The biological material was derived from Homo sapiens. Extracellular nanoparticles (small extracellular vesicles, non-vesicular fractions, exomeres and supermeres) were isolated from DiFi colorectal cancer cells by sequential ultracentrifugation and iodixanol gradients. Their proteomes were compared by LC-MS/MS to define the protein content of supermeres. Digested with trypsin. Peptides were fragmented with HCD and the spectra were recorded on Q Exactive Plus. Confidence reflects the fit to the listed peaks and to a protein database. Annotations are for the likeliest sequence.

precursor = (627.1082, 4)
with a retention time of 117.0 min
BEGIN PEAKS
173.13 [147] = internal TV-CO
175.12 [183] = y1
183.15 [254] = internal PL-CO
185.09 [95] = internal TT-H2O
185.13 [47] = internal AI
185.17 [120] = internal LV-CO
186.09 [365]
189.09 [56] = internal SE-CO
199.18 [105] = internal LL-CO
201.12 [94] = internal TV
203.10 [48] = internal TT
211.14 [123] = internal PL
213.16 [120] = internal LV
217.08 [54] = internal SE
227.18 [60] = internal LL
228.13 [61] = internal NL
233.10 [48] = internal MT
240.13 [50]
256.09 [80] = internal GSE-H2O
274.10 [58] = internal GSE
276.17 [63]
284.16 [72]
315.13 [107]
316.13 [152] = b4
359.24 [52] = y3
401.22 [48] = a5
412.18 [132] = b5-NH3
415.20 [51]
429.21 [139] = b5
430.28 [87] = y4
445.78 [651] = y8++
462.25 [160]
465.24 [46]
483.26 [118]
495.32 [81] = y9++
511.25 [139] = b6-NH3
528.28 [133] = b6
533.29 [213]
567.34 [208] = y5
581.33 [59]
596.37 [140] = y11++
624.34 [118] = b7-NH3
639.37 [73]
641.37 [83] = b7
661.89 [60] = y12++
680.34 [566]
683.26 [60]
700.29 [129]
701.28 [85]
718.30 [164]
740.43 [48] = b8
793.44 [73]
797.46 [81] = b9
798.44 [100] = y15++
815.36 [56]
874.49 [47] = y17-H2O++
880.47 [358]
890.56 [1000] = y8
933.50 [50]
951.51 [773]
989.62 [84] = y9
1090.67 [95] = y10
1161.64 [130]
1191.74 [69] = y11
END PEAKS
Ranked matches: {"SGGNLVLVGLGSEMTTVPLLHAAIR": "99%"}
Modifications: none; Precursor error: +10.1 ppm; Cleavages seen: 16 of 24; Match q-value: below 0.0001; Protein: Sorbitol dehydrogenase (SORD, Q00796); Order not fixed by the main ion series: S1-N4, G11-E13, P18-L20, A23-I24
Probably mixed in: GQETSTNPIASIFAWTR/3 at m/z 626.99, with b2 at 186.09; y2 at 276.17; b3 at 315.13; y3 at 462.25; y4 at 533.29; b7 at 718.30; y6 at 793.44; y7 at 880.47; y8 at 951.51; y10 at 1161.64